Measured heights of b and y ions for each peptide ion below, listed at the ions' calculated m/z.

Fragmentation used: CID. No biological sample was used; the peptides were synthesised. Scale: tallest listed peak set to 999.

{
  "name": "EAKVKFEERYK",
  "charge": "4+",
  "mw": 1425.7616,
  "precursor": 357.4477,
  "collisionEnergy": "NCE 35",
  "productMz": [147.113, 156.097, 165.095, 186.120, 199.111, 201.087, 233.642, 242.126, 278.157, 278.676, 291.148, 298.164, 310.176, 321.171, 329.182, 333.847, 362.685, 373.205, 416.732, 427.559, 433.247, 436.219, 466.277, 500.267, 556.345, 559.304, 595.320, 640.835, 649.367, 703.414, 724.362, 871.431],
  "I": [35, 3, 3, 10, 30, 2, 80, 3, 11, 5, 368, 764, 14, 16, 81, 135, 88, 33, 22, 965, 57, 999, 23, 54, 1, 4, 72, 2, 67, 1, 20, 3],
  "ann": ["y1", "y3+++", "b3++", "b5+++", "y4+++", "b2", "y3++", "y5+++", "b7+++", "b5++", "y6+++", "y4++", "y2", "b8+++", "b3", "y7+++", "y5++", "b9+++", "b7++", "b10+++", "y10+++", "y6++", "y3", "y7++", "b5", "b9++", "y4", "b10++", "y10++", "b6", "y5", "y6"]
}

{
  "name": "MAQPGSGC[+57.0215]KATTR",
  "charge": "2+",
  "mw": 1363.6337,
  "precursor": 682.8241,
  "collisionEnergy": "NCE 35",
  "productMz": [203.085, 276.167, 331.143, 377.214, 448.251, 459.202, 469.230, 485.218, 517.756, 576.346, 581.785, 595.768, 617.304, 736.377, 789.302, 793.398, 880.431, 917.397, 937.452, 988.434, 1034.505, 1089.482, 1190.529, 1233.600],
  "I": [20, 3, 79, 46, 50, 16, 33, 9, 813, 16, 99, 20, 86, 27, 3, 56, 41, 22, 78, 45, 999, 9, 12, 9],
  "ann": ["b2", "y2", "b3", "y3", "y4", "b9++", "y9++", "b5", "y10++", "y5", "y11++", "b12++", "y12++", "y6", "b8", "y7", "y8", "b9", "y9", "b10", "y10", "b11", "b12", "y12"]
}

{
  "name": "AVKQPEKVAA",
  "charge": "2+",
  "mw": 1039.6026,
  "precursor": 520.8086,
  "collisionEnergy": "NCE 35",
  "productMz": [161.092, 171.113, 259.153, 260.160, 299.208, 327.184, 371.708, 388.255, 391.232, 427.266, 435.756, 440.766, 476.285, 485.290, 614.351, 653.362, 742.409, 781.457, 870.504, 880.525, 951.562, 969.573],
  "I": [34, 81, 4, 17, 130, 12, 9, 54, 156, 704, 760, 543, 830, 205, 999, 71, 200, 305, 117, 101, 3, 6],
  "ann": ["y2", "b2", "y5++", "y3", "b3", "b6++", "y7++", "y4", "b7++", "b4", "y8++", "b8++", "b9++", "y9++", "y6", "b6", "y7", "b7", "y8", "b8", "b9", "y9"]
}

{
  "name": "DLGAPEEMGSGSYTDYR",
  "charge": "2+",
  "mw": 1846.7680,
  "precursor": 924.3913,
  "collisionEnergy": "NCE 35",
  "productMz": [286.140, 338.182, 357.177, 453.209, 454.230, 503.217, 554.257, 583.272, 633.259, 712.315, 717.320, 746.306, 781.825, 804.352, 810.336, 843.355, 861.374, 866.878, 900.377, 948.406, 987.409, 1005.427, 1044.430, 1131.462, 1136.468, 1265.510, 1294.526, 1394.553, 1395.573, 1491.606, 1510.600, 1562.643, 1619.664, 1673.664],
  "I": [37, 126, 73, 27, 7, 1, 51, 11, 2, 56, 46, 999, 86, 52, 197, 131, 121, 27, 24, 55, 55, 238, 20, 22, 118, 72, 24, 11, 29, 375, 52, 5, 6, 18],
  "ann": ["b3", "y2", "b4", "y3", "b5", "y9++", "y4", "b6", "y11++", "b7", "y5", "y13++", "y14++", "y6", "y15++", "b8", "y7", "y16++", "b9", "y8", "b10", "y9", "b11", "b12", "y10", "y11", "b13", "y12", "b14", "y13", "b15", "y14", "y15", "b16"]
}

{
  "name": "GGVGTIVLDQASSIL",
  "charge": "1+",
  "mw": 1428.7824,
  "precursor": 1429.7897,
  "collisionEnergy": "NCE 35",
  "productMz": [419.250, 485.272, 490.287, 584.340, 618.346, 697.424, 733.373, 812.451, 846.457, 940.510, 945.525, 1011.547, 1058.609, 1098.579, 1159.657, 1185.611, 1216.678, 1298.695, 1315.747, 1372.768],
  "I": [2, 7, 7, 27, 14, 61, 6, 45, 34, 56, 36, 164, 12, 140, 15, 185, 11, 999, 15, 8],
  "ann": ["y4", "b6", "y5", "b7", "y6", "b8", "y7", "b9", "y8", "b10", "y9", "b11", "y10", "b12", "y11", "b13", "y12", "b14", "y13", "y14"]
}

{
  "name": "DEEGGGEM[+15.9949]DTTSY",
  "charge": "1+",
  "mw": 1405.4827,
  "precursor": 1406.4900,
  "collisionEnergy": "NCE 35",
  "productMz": [431.141, 471.209, 488.162, 545.184, 674.226, 733.271, 821.262, 862.313, 919.335, 936.289, 976.356, 1033.378, 1037.336, 1138.384, 1162.421, 1225.416, 1291.463],
  "I": [13, 9, 15, 36, 175, 217, 357, 114, 125, 303, 207, 790, 614, 940, 429, 999, 87],
  "ann": ["b4", "y4", "b5", "b6", "b7", "y6", "b8", "y7", "y8", "b9", "y9", "y10", "b10", "b11", "y11", "b12", "y12"]
}

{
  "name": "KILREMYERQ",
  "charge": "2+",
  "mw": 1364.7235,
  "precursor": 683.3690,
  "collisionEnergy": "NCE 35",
  "productMz": [242.186, 303.178, 355.270, 386.231, 432.220, 506.237, 511.371, 532.284, 595.283, 610.334, 619.322, 640.414, 726.324, 771.455, 855.367, 934.518, 1011.468, 1063.560, 1124.552, 1219.662, 1237.636],
  "I": [52, 19, 89, 57, 55, 72, 53, 59, 143, 742, 522, 999, 79, 50, 192, 70, 52, 56, 149, 496, 55],
  "ann": ["b2", "y2", "b3", "b6++", "y3", "y7++", "b4", "b8++", "y4", "b9++", "y9++", "b5", "y5", "b6", "y6", "b7", "y7", "b8", "y8", "b9", "y9"]
}

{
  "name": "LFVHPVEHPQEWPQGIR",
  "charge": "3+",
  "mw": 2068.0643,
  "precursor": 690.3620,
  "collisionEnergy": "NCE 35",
  "productMz": [237.145, 249.147, 261.160, 285.672, 288.203, 345.224, 347.208, 360.228, 443.233, 473.283, 480.259, 497.287, 507.262, 555.788, 570.336, 592.814, 594.340, 624.318, 657.336, 693.408, 738.373, 750.375, 756.415, 786.900, 822.451, 855.429, 862.931, 885.458, 891.442, 904.963, 947.984, 959.510, 978.497, 1013.516, 1056.562, 1110.569, 1184.621, 1247.628, 1313.664, 1376.671, 1475.739, 1499.743, 1572.792],
  "I": [34, 3, 47, 6, 3, 8, 2, 11, 1, 5, 11, 91, 3, 230, 309, 21, 9, 16, 59, 1, 29, 23, 65, 999, 19, 286, 6, 67, 16, 166, 12, 165, 15, 10, 1, 50, 1, 5, 2, 4, 3, 1, 2],
  "ann": ["y4++", "b4++", "b2", "y5++", "y2", "y3", "b6++", "b3", "y7++", "y4", "b8++", "b4", "y8++", "y9++", "y5", "b10++", "b5", "y10++", "b11++", "b6", "y12++", "b12++", "y6", "y13++", "b7", "y14++", "b14++", "y7", "b15++", "y15++", "b16++", "b8", "y16++", "y8", "b9", "y9", "b10", "y10", "b11", "y11", "y12", "b12", "y13"]
}

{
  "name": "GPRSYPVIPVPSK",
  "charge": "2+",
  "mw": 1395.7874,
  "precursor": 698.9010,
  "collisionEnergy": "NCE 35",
  "productMz": [234.145, 311.183, 331.198, 370.239, 379.203, 398.215, 418.766, 430.266, 435.745, 484.272, 500.297, 527.319, 561.278, 582.332, 625.848, 640.403, 658.331, 670.390, 739.471, 757.399, 836.524, 870.483, 967.536, 999.587, 1066.604, 1086.619, 1163.657, 1250.689],
  "I": [39, 16, 717, 11, 7, 12, 7, 23, 20, 87, 16, 444, 41, 42, 27, 78, 45, 136, 19, 97, 60, 875, 19, 10, 999, 18, 7, 28],
  "ann": ["y2", "b3", "y3", "y7++", "b7++", "b4", "y8++", "y4", "b8++", "b9++", "y9++", "y5", "b5", "b11++", "b12++", "y6", "b6", "y12++", "y7", "b7", "y8", "b8", "b9", "y9", "b10", "y10", "b11", "b12"]
}